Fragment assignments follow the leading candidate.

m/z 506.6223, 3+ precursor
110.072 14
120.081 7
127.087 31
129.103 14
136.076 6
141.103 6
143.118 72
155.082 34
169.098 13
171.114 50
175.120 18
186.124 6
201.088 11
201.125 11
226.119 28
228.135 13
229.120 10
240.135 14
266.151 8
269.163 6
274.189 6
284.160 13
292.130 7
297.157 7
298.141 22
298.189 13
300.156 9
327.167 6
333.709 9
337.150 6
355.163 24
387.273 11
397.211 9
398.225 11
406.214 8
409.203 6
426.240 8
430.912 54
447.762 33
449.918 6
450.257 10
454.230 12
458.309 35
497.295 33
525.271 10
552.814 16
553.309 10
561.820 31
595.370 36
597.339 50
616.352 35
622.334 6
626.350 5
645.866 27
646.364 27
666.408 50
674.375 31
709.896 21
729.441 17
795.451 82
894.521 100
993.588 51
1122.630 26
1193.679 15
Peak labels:
  894.521 y8
  795.451 y7
  143.118 a2
  430.912 y12^3+
  993.588 y9
  597.339 y11^2+
  171.114 b2
  666.408 y6
  595.370 y5
  458.309 y4
  155.082 int GP
  497.295 y9^2+
  447.762 y8^2+
  127.087 int GP-28
  561.820 y10^2+
  674.375 y13^2+
  226.119 int AGP
  646.364 y12^2+ isotope
  645.866 y12^2+
  1122.630 y10
  355.163 int GPAE
  298.141 int PAE
  709.896 y14^2+
  175.120 y1
  552.814 y10-18^2+
  1193.679 y11
  110.072 immonium H
  228.135 b3
  298.189 y5^2+
  169.098 int PA
  201.088 int AE
  387.273 y3
  201.125 int EV-28
  398.225 y7^2+
  553.309 y10-17^2+
  525.271 b6
  229.120 int EV
  450.257 y13^3+ isotope
  397.211 int PAEV
  333.709 y6^2+
  300.156 int AEV
  297.157 int AGPA
  449.918 y13^3+
  274.189 y2
  141.103 int PA-28
Hits:
1) VAGPAEVVEAHALVR | almost certain
Modified residues: none
Calculated mass: 1516.8362 Da
Mass error: +5.9 ppm
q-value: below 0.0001

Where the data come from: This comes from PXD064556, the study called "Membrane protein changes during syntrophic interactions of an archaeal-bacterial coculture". The study covers Nitratidesulfovibrio vulgaris str. Hildenborough and Methanococcus maripaludis S2. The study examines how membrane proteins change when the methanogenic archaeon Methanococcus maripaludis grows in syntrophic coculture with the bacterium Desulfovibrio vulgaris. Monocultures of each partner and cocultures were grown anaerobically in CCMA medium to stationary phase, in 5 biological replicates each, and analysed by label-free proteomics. The peptides come from proteins digested with trypsin. Run on Orbitrap Exploris 480, fragmented with HCD.